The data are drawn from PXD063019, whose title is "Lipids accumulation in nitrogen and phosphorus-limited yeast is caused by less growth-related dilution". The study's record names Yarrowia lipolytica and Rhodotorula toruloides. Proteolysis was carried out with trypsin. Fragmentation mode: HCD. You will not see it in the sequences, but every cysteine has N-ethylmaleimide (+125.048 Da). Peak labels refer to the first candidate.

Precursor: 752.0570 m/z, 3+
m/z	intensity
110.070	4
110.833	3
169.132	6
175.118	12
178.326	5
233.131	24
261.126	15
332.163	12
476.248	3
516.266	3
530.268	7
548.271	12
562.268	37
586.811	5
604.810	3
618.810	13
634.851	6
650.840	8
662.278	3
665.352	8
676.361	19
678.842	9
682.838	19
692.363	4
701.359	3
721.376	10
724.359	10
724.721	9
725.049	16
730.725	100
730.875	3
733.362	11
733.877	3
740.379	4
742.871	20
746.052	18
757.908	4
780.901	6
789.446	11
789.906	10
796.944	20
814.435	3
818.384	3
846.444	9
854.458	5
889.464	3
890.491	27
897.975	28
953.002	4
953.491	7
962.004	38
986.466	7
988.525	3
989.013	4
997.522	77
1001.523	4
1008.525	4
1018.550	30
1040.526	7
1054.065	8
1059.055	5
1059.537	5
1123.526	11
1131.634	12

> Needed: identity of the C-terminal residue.
Arginine (R)

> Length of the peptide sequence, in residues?
20 residues.

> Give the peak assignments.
[(175.118, "y1 +R"), (476.248, "y4 +SVD"), (676.361, "y6 +IS"), (789.446, "y7 +L"), (890.491, "y8 +T"), (1018.550, "y9 +Q"), (1131.634, "y10 +I"), (634.851, "y11 2+ +H"), (796.944, "y14 2+ +RPA"), (854.458, "y15 2+ +D"), (897.975, "y16 2+ +S"), (962.004, "y17 2+ +Q"), (997.522, "y18 2+ +A"), (665.352, "y18 3+"), (1054.065, "y19 2+ +L"), (261.126, "b2 +M[+15.9949]L"), (332.163, "b3 +A"), (662.278, "b6 +QSD"), (818.384, "b7 +R"), (986.466, "b9 +PA"), (1123.526, "b10 +H"), (562.268, "b10 2+"), (618.810, "b11 2+ +I"), (682.838, "b12 2+ +Q"), (733.362, "b13 2+ +T"), (789.906, "b14 2+ +L"), (846.444, "b15 2+ +I"), (1040.526, "b19 2+"), (1001.523, "y9-NH3"), (889.464, "y16-NH3 2+"), (953.002, "y17-H2O 2+"), (953.491, "y17-NH3 2+"), (988.525, "y18-H2O 2+"), (989.013, "y18-NH3 2+"), (1059.537, "b10-CH4SO"), (724.359, "b13-H2O 2+"), (780.901, "b14-H2O 2+"), (233.131, "a2"), (730.725, "precursor-CH4SO 3+"), (746.052, "precursor-H2O 3+"), (110.070, "immonium H")]

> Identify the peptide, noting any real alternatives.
{"M[+15.9949]LAQSDRPAHIQTLISSVDR": "99%"}